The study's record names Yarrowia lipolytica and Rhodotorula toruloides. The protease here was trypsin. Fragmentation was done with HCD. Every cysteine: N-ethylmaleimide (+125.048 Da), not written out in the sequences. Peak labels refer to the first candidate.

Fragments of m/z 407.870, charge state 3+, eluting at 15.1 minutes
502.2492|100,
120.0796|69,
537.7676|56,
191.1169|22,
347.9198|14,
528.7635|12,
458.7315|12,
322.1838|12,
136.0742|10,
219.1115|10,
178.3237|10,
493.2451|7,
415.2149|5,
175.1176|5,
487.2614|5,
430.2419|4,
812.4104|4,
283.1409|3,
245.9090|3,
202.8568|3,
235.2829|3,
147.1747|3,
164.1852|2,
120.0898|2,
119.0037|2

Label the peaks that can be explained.
175.1176  y1 +R
430.2419  y4 +PGT
487.2614  y5 +G
322.1838  y6 2+ +R
415.2149  y8 2+ +AD
458.7315  y9 2+ +S
502.2492  y10 2+ +S
537.7676  y11 2+ +A
219.1115  b2 +FA
493.2451  y10-H2O 2+
528.7635  y11-H2O 2+
191.1169  a2
120.0796  imm F

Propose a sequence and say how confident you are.
FASSADRGPGTR [99%]